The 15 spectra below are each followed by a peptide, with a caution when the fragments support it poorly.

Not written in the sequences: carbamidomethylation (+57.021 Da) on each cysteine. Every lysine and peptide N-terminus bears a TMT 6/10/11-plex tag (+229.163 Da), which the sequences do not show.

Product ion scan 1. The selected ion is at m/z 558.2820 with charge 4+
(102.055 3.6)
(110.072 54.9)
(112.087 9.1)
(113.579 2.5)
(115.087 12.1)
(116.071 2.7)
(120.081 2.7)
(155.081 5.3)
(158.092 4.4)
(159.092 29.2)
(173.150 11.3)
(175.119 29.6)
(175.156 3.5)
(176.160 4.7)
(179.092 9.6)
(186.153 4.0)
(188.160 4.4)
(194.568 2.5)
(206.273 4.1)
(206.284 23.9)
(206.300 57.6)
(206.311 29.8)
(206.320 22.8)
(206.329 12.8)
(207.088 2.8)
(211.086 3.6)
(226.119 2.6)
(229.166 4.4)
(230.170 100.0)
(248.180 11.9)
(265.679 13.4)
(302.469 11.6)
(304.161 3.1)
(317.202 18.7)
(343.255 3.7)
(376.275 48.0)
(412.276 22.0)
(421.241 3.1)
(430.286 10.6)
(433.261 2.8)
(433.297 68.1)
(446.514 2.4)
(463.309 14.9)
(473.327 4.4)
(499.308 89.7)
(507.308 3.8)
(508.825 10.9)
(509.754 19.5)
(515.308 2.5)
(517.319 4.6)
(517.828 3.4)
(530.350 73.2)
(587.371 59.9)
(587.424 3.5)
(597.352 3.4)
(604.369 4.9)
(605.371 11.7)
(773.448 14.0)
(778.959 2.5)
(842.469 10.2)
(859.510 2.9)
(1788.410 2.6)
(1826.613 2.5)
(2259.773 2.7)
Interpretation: SLS[Phospho]PFRRHS[Phospho]WGPGK
Reliability: 99%
Next best: n/a
Mass error: -1.2 ppm; From protein: A-kinase anchor protein 13 (AKAP13, Q12802); Observed mass: 2229.099 Da
Peak assignments: 110.072 H immonium | 112.087 R-NH3 immonium | 120.081 F immonium | 155.081 internal-GP | 159.092 W immonium | 230.170 tag ion | 265.679 y3^2+ | 317.202 b1 | 376.275 y1 | 412.276 b2-H2O | 430.286 b2 | 433.297 y2 | 499.308 b3-H3PO4 | 530.350 y3 | 587.371 y4 | 773.448 y5 | 842.469 y6-H3PO4

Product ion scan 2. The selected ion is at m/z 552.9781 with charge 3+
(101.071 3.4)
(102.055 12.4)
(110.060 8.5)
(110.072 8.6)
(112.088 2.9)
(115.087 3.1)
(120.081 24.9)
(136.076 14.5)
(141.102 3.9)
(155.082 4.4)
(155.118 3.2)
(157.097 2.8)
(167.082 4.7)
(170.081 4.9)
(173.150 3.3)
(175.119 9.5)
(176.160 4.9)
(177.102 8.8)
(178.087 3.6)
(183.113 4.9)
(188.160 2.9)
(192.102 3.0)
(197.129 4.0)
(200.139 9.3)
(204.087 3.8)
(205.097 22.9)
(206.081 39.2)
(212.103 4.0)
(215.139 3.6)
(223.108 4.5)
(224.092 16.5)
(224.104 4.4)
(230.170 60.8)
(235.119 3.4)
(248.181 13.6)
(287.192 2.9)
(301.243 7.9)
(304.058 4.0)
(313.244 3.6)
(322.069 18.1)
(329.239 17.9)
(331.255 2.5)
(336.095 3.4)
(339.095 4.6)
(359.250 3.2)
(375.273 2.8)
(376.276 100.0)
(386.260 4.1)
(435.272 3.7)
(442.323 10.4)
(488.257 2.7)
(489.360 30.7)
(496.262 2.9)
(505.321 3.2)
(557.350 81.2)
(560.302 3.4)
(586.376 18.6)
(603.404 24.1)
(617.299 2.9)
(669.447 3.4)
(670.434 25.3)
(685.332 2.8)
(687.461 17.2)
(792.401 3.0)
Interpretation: no confident match
Observed mass: 1655.912 Da

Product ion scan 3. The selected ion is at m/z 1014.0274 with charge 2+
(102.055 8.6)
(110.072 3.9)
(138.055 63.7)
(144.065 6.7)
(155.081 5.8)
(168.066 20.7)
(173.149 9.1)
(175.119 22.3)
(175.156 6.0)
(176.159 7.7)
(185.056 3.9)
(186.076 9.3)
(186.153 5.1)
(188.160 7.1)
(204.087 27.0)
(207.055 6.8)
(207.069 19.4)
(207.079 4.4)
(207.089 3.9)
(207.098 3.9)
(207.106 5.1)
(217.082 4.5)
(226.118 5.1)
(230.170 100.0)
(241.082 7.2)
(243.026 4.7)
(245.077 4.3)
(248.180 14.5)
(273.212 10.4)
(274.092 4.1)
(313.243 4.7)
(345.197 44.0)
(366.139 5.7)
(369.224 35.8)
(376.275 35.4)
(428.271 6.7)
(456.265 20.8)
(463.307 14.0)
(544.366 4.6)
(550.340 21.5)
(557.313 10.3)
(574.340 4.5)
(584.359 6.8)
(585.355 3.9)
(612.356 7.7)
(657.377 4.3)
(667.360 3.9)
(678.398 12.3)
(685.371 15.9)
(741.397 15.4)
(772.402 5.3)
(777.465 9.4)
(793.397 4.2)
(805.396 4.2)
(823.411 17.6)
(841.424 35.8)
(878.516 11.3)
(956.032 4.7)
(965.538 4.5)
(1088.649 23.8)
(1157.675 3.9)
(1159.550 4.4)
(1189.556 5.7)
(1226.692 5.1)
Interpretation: PETQSS[Phospho]PITVQSSK
Reliability: 98%
Next best: n/a
Mass error: +0.6 ppm; From protein: Integrator complex subunit 12 (INTS12, Q96CB8); Observed mass: 2026.040 Da
Peak assignments: 102.055 E immonium | 230.170 tag ion | 376.275 y1 | 428.271 a2 | 456.265 b2 | 463.307 y2 | 550.340 y3 | 557.313 b3 | 657.377 a4 | 667.360 b4-H2O | 678.398 y4 | 685.371 b4 | 772.402 b5 | 777.465 y5 | 841.424 b6-H3PO4 | 878.516 y6 | 1088.649 y8 | 1157.675 y9-H3PO4

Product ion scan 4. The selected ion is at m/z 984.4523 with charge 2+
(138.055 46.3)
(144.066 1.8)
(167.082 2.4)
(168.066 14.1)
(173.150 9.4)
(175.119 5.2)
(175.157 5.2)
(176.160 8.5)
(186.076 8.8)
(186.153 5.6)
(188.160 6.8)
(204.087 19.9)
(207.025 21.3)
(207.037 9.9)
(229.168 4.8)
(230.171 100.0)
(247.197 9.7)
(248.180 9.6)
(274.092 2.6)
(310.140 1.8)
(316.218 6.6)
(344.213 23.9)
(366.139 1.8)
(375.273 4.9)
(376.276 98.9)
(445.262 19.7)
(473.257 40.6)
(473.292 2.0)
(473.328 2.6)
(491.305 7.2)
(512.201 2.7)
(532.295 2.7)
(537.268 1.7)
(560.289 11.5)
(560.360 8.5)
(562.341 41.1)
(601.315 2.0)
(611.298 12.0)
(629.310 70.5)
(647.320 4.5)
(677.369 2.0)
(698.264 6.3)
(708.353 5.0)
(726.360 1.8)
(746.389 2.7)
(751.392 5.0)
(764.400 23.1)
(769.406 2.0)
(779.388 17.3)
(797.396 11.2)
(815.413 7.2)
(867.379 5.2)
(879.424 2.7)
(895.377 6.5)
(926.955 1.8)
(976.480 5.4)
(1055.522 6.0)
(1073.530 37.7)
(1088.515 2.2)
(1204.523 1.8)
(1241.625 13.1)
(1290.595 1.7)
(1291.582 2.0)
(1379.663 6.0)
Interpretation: NESS[Phospho]PAPPDSDADK
Reliability: 99%
Next best: n/a
Mass error: -1.3 ppm; From protein: Nonsense-mediated mRNA decay factor SMG8 (SMG8, Q8ND04); Observed mass: 1966.890 Da
Peak assignments: 230.171 tag ion | 310.140 internal-PPD | 316.218 a1 | 344.213 b1 | 376.276 y1 | 445.262 a2 | 473.257 b2 | 473.292 y2-H2O | 491.305 y2 | 512.201 internal-PPDSD | 532.295 a3 | 537.268 y8^2+ | 560.289 b3 | 562.341 y3 | 629.310 b4-H3PO4 | 677.369 y4 | 726.360 b5-H3PO4 | 746.389 y5-H2O | 764.400 y5 | 797.396 b6-H3PO4 | 867.379 a6 | 879.424 y6 | 895.377 b6 | 976.480 y7 | 1055.522 y8-H2O | 1073.530 y8 | 1241.625 y10

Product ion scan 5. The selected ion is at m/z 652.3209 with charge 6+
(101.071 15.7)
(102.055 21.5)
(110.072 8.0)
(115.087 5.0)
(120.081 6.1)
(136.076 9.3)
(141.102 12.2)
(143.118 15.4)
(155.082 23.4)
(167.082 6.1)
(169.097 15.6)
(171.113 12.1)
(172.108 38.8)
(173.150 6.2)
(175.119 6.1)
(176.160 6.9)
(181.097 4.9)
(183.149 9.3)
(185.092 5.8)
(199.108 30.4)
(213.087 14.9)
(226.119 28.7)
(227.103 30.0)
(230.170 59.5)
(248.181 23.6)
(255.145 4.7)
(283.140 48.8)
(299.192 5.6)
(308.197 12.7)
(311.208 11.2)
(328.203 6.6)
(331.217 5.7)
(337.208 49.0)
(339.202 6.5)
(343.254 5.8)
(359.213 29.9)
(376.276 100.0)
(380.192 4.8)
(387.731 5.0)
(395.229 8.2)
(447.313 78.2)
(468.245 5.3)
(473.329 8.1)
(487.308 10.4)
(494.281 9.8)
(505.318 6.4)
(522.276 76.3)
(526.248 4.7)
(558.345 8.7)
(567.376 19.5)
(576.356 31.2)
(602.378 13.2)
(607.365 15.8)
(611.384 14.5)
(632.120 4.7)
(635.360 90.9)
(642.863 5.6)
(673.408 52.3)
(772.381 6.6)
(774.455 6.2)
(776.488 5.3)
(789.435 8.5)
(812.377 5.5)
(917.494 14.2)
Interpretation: unassigned
Observed mass: 3907.882 Da

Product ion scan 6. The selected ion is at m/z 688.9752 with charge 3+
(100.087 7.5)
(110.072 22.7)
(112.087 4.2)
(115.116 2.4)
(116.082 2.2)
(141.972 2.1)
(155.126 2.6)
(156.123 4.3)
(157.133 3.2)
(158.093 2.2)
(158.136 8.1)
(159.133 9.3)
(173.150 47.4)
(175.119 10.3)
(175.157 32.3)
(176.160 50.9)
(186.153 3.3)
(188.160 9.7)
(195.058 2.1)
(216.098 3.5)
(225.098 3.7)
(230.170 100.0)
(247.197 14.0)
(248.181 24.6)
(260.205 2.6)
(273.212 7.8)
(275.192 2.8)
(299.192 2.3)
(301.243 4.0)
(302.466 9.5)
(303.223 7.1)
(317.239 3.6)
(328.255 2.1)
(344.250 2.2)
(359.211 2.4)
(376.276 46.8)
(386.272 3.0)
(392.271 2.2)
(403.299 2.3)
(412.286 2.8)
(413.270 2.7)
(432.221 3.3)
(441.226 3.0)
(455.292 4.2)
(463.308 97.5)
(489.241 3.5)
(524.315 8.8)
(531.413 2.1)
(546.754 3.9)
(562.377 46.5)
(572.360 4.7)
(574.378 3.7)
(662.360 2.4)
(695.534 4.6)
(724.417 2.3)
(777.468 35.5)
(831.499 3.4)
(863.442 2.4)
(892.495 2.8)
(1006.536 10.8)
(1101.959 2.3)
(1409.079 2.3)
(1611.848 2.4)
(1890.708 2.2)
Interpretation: no peptide assigned
Observed mass: 2063.904 Da

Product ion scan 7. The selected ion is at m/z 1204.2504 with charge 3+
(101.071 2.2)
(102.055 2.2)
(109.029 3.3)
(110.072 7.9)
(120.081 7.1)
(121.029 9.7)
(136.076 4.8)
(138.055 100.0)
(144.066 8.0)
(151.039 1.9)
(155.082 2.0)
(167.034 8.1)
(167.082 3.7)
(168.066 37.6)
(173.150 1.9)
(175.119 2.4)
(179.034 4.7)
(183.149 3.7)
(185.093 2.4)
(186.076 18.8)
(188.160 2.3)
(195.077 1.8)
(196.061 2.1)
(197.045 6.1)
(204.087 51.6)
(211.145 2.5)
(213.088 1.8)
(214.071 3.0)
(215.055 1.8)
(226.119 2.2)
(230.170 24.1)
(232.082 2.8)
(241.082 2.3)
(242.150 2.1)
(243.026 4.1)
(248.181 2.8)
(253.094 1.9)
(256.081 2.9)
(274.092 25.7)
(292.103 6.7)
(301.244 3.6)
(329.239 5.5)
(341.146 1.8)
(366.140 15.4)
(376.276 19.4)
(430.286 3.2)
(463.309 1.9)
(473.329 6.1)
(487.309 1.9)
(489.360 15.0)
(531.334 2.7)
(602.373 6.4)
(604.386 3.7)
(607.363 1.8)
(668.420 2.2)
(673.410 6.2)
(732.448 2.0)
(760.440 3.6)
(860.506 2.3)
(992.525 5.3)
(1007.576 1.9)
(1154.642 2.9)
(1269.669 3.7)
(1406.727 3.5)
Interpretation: VTTAASYS[Phospho]PDQEASFLQVHDFFQQDLK
Reliability: 90%
Next best: VTTAASYSPDQEAS[Phospho]FLQVHDFFQQDLK (prob. 10%)
The fragments leave the site open.
Mass error: -3.9 ppm; From protein: Voltage-dependent calcium channel gamma-4 subunit (CACNG4, Q9UBN1); Observed mass: 3609.729 Da
Peak assignments for the leading candidate: 101.071 Q immonium | 102.055 E immonium | 110.072 H immonium | 120.081 F immonium | 136.076 Y immonium | 230.170 tag ion | 301.244 a1 | 329.239 b1 | 341.146 internal-PDQ | 376.276 y1 | 430.286 b2 | 489.360 y2 | 531.334 b3 | 602.373 b4 | 604.386 y3 | 673.410 b5 | 732.448 y4 | 760.440 b6 | 860.506 y5 | 992.525 b8-H3PO4 | 1007.576 y6 | 1154.642 y7 | 1269.669 y8 | 1406.727 y9

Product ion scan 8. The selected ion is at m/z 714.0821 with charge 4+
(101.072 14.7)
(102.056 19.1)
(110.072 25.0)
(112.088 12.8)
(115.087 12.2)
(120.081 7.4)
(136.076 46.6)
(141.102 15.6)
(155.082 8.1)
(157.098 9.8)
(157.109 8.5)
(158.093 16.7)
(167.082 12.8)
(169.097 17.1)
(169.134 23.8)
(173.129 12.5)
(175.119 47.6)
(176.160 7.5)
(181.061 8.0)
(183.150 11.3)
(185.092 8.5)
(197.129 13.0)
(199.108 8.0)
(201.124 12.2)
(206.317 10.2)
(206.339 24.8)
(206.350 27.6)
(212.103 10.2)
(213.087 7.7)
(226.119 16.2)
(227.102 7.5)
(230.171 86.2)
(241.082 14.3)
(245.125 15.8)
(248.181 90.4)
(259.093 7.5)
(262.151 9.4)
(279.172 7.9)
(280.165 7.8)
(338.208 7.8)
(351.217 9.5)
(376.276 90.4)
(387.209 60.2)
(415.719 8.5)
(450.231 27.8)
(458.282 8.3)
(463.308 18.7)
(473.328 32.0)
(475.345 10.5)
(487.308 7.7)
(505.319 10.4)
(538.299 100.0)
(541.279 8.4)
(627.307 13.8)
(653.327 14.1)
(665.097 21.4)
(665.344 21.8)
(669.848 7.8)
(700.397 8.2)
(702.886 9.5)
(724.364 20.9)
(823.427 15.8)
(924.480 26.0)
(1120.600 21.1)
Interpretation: no reliable match
Observed mass: 2852.299 Da

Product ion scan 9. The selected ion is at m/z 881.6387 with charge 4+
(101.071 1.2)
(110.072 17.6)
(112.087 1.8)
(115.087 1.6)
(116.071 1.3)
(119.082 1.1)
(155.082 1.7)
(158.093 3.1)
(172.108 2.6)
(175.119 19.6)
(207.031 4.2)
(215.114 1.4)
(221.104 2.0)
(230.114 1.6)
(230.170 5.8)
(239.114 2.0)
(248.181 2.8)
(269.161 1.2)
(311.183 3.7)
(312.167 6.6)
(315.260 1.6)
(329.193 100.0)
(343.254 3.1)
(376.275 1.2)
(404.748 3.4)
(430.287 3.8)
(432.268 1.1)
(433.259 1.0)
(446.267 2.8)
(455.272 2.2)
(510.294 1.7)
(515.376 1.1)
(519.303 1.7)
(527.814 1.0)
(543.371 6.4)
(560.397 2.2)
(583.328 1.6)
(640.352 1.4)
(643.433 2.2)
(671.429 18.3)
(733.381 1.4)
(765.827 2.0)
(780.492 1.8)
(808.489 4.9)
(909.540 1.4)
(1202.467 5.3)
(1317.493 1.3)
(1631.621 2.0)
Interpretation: unknown
Observed mass: 3522.526 Da

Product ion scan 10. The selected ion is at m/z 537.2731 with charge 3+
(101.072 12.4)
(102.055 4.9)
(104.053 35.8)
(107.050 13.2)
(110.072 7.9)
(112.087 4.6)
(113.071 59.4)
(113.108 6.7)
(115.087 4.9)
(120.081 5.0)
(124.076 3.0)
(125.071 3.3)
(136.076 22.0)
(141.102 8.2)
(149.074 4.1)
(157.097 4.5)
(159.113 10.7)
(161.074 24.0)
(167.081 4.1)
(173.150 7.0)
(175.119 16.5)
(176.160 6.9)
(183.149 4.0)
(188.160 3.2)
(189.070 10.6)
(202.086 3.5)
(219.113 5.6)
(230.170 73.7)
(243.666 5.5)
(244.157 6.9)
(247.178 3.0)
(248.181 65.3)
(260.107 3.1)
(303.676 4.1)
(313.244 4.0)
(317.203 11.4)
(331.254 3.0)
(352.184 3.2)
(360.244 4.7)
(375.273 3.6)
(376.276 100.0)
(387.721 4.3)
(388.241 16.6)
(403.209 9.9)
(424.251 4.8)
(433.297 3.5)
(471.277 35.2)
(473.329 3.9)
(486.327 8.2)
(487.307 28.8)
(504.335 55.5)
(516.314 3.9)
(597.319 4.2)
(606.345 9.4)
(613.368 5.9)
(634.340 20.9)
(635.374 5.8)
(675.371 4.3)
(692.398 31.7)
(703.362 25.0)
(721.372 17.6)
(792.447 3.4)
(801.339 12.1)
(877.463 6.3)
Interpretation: SAT[Phospho]YSVGMQK
Reliability: 95%
Next best: n/a
Mass error: -0.8 ppm; Observed mass: 1608.797 Da
Peak assignments: 101.072 Q immonium | 104.053 M immonium | 136.076 Y immonium | 157.097 internal-VG | 161.074 internal-GM-CO | 189.070 internal-GM | 230.170 tag ion | 244.157 y2-NH3^2+ | 260.107 internal-MQ | 317.203 b1 | 360.244 a2 | 376.276 y1 | 387.721 y5-NH3^2+ | 388.241 b2 | 471.277 b3-H3PO4 | 486.327 y2-H2O | 487.307 y2-NH3 | 504.335 y2 | 634.340 b4-H3PO4 | 635.374 y3 | 675.371 y4-NH3 | 692.398 y4 | 721.372 b5-H3PO4 | 801.339 b5-H2O | 877.463 b7-H3PO4

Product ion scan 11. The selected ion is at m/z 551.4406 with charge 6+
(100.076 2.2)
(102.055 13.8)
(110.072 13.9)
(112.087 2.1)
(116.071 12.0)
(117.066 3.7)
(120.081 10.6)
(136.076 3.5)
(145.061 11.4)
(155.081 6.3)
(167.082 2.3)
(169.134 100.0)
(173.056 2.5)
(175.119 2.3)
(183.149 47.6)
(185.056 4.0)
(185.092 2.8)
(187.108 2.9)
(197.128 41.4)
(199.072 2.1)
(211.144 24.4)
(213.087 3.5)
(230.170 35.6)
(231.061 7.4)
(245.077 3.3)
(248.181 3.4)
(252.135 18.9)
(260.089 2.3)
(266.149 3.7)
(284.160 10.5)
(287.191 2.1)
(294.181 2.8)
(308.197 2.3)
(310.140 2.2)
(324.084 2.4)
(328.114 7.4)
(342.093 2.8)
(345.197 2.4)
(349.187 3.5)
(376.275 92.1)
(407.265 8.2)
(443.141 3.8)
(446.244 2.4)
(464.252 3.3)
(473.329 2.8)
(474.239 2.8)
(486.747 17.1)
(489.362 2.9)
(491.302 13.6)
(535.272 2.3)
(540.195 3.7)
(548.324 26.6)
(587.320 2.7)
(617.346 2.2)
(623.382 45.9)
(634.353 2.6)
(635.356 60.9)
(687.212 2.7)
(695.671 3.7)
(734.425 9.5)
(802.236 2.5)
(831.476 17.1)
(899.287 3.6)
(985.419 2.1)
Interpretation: unidentified
Observed mass: 3302.600 Da

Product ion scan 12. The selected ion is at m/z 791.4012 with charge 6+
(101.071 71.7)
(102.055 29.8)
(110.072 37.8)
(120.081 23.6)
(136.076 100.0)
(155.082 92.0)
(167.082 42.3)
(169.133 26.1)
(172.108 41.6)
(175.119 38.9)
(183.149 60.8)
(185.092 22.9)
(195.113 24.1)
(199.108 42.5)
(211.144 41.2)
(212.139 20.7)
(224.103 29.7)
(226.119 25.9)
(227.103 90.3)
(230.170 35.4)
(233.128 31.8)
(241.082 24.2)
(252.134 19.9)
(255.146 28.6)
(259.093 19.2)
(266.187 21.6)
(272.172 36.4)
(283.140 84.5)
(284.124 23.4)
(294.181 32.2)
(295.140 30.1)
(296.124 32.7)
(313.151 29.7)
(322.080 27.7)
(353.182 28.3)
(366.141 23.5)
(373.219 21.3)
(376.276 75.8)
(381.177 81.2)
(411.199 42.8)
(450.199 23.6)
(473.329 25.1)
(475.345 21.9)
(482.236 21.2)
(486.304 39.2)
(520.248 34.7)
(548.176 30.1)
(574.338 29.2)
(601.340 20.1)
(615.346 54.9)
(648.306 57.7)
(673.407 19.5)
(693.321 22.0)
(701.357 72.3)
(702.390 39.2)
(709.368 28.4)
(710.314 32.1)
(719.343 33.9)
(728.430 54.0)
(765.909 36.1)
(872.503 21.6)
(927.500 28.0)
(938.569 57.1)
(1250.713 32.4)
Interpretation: no peptide assigned
Observed mass: 4742.364 Da

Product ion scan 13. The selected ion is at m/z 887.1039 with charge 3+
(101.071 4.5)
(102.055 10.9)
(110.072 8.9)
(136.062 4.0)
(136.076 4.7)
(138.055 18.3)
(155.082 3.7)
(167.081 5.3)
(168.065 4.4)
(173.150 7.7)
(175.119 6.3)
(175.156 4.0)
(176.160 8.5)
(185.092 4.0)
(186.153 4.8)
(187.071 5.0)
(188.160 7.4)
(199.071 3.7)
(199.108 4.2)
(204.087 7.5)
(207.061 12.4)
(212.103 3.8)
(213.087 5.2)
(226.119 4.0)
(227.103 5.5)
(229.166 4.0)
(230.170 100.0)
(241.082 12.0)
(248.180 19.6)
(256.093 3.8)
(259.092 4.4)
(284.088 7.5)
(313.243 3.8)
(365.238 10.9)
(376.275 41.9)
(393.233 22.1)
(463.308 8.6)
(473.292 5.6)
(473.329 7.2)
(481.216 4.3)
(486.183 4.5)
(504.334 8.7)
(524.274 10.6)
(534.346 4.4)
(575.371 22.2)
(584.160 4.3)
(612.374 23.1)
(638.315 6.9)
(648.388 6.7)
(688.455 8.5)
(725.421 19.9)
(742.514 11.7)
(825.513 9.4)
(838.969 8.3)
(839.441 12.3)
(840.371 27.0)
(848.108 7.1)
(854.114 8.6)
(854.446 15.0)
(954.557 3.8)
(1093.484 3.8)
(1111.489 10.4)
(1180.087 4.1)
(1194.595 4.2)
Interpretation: no peptide assigned
Observed mass: 2658.290 Da

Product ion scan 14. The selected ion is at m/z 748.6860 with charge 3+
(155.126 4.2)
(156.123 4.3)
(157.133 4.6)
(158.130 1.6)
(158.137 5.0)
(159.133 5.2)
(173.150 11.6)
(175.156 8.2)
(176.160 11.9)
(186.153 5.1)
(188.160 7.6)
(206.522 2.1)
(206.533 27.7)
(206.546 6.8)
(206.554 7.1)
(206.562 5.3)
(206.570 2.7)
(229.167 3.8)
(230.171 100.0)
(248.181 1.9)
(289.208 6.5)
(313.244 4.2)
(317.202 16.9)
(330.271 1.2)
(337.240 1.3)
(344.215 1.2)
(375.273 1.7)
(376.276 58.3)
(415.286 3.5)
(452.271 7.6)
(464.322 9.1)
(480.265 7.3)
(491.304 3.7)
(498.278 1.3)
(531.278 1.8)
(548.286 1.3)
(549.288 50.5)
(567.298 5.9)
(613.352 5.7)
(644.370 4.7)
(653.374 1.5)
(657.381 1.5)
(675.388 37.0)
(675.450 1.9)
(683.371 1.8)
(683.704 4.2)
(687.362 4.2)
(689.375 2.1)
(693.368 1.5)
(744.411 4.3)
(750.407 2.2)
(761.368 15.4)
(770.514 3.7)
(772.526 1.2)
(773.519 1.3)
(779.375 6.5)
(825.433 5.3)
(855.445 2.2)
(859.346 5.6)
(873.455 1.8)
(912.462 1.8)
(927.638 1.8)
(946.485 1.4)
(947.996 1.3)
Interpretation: SYS[Phospho]PDGKES[Phospho]PSDK
Reliability: 99%
Next best: n/a
Mass error: -0.3 ppm; From protein: Matrin-3 (MATR3, P43243); Observed mass: 2243.036 Da
Peak assignments: 230.171 tag ion | 289.208 a1 | 317.202 b1 | 376.276 y1 | 415.286 internal-GK | 452.271 a2 | 480.265 b2 | 491.304 y2 | 549.288 b3-H3PO4 | 644.370 y8-H3PO4^2+ | 657.381 y4-H2O | 675.388 y4 | 744.411 y5-H3PO4 | 750.407 y10-H3PO4^2+ | 761.368 b5-H3PO4 | 859.346 b5 | 873.455 y6-H3PO4

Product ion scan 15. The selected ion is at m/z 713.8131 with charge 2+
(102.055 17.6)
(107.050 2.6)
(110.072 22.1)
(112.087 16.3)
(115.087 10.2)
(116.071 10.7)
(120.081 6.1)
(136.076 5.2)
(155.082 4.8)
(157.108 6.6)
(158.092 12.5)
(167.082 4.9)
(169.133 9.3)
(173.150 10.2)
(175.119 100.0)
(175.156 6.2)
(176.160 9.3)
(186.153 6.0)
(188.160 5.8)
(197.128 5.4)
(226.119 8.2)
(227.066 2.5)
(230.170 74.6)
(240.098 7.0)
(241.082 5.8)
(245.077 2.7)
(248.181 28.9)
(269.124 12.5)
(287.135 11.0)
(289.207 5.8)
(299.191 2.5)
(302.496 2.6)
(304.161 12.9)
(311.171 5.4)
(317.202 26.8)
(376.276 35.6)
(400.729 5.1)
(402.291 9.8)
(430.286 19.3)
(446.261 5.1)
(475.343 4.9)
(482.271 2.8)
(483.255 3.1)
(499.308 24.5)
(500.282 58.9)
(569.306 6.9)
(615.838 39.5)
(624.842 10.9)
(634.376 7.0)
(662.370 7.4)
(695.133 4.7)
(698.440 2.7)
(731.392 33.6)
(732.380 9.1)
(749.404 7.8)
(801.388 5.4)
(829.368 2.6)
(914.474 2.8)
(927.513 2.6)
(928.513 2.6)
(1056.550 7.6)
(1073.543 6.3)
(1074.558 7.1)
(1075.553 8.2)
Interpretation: SLS[Phospho]YS[Phospho]PVER
Reliability: 99%
Next best: n/a
Mass error: -2.0 ppm; From protein: Serine/arginine repetitive matrix protein 2 (SRRM2, Q9UQ35); Observed mass: 1425.612 Da
Peak assignments: 102.055 E immonium | 112.087 R-NH3 immonium | 136.076 Y immonium | 157.108 y1-H2O | 158.092 y1-NH3 | 175.119 y1 | 230.170 tag ion | 287.135 y2-NH3 | 289.207 a1 | 304.161 y2 | 317.202 b1 | 402.291 a2 | 430.286 b2 | 482.271 y4-H2O | 483.255 y4-NH3 | 499.308 b3-H3PO4 | 500.282 y4 | 662.370 b4-H3PO4 | 829.368 b5-H3PO4

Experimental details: Taxon: Homo sapiens. MS used: Q Exactive.